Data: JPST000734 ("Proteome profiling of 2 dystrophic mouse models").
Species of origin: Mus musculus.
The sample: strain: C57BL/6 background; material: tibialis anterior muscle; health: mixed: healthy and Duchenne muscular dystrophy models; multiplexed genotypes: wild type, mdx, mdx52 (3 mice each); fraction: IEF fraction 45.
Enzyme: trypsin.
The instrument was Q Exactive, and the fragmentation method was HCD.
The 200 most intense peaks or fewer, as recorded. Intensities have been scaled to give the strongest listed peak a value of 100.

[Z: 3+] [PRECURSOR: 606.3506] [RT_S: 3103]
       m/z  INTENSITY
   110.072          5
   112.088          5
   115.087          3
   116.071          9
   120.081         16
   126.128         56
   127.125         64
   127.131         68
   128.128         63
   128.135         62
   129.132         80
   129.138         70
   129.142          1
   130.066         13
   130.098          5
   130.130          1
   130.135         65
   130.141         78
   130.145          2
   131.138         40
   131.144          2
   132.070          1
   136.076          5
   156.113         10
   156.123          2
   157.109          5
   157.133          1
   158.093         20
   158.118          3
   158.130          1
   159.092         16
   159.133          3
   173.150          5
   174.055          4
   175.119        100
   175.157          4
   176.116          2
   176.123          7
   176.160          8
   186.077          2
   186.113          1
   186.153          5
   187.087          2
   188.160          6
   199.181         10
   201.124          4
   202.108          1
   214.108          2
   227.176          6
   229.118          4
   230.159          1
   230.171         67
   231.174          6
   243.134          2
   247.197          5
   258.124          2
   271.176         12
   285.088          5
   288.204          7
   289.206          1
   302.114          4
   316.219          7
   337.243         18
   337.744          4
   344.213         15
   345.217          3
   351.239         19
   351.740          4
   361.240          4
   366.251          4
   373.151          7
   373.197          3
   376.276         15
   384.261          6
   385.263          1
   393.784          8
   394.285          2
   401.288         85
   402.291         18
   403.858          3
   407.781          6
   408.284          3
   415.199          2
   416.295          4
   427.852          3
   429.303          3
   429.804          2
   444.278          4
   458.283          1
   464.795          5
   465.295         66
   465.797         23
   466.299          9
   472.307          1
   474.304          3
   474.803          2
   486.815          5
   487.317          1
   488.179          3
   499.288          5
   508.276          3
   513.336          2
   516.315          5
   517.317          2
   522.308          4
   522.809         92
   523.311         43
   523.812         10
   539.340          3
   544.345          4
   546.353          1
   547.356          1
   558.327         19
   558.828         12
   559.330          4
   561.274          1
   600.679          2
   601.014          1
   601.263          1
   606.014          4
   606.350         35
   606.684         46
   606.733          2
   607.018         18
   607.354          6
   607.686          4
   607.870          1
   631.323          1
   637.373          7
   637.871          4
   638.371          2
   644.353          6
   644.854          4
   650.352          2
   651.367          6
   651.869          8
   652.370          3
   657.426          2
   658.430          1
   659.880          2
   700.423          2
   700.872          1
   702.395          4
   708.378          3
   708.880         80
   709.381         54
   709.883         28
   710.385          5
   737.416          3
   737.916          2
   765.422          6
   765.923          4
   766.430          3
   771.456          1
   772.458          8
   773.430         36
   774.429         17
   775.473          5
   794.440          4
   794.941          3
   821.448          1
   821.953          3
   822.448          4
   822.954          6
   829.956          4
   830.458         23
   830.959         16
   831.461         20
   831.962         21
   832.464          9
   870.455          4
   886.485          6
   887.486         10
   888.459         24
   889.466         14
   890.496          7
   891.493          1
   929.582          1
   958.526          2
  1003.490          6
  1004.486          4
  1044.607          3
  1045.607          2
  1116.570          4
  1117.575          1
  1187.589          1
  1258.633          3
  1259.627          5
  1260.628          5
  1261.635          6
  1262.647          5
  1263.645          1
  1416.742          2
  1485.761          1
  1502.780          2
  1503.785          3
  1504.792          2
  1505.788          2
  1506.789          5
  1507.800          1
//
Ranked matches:
* [TMT6plex]-NK[TMT6plex]LDDAWDLLR | near certain
Elemental formula: C76[13C]8H135N19[15N]2O23
Calculated mass: 1816.0249 Da
Mass error: +2.8 ppm
Intensity explained: 79%
Observed mass: 1816.030 Da
Order not fixed by the main ion series: none
Fragment matches: imm(R-NH3) (112.088); reporter ion (126.128); reporter ion (127.125); reporter ion (127.131); reporter ion (128.128); reporter ion (128.135); reporter ion (129.132); reporter ion (129.138); reporter ion (129.142); reporter ion (130.130); reporter ion (130.135); reporter ion (130.141); reporter ion (130.145); reporter ion (131.138); reporter ion (131.144); y1-H2O (157.109); y1-NH3 (158.093); imm(W) (159.092); y1 (175.119); y1 M+1 (176.123); int. LL-CO (199.181); int. LD-CO (201.124); int. LL (227.176); int. LD (229.118); whole tag (230.171); whole tag M+1 (231.174); int. AW (258.124); y2-NH3 (271.176); y2 (288.204); y2 M+1 (289.206); int. WD (302.114); a1 (316.219); b1 (344.213); b1 M+1 (345.217); b2 2+ (351.239); b2 2+ M+1 (351.740); int. DAW (373.151); y3-NH3 (384.261); y3-NH3 M+1 (385.263); y3 (401.288); y3 M+1 (402.291); b3 2+ (407.781); b3 2+ M+1 (408.284); int. WDL (415.199); b4 2+ (465.295); b4 2+ M+1 (465.797); b4 2+ M+2 (466.299); int. DDAW (488.179); y4-NH3 (499.288); y4 (516.315); y4 M+1 (517.317); b5 2+ (522.809); b5 2+ M+1 (523.311); b5 2+ M+2 (523.812); b6 2+ (558.327); b6 2+ M+1 (558.828); b6 2+ M+2 (559.330); prec-NH3 3+ (600.679); prec-NH3 3+ M+1 (601.014); prec 3+ (606.350); prec 3+ M+1 (606.684); prec 3+ M+2 (607.018); prec 3+ M+3 (607.354); b7 2+ (651.367); b7 2+ M+1 (651.869); b7 2+ M+2 (652.370); y5 (702.395); b8 2+ (708.880); b8 2+ M+1 (709.381); b8 2+ M+2 (709.883); b8 2+ M+3 (710.385); y10 2+ (737.416); y10 2+ M+1 (737.916); b9 2+ (765.422); b9 2+ M+1 (765.923); b9 2+ M+2 (766.430); y6 (773.430); y6 M+1 (774.429); y7-H2O (870.455); y7 (888.459); y7 M+1 (889.466); b4 (929.582); y8 (1003.490); y8 M+1 (1004.486); b5 (1044.607); b5 M+1 (1045.607); y9 (1116.570); y9 M+1 (1117.575); b8 (1416.742)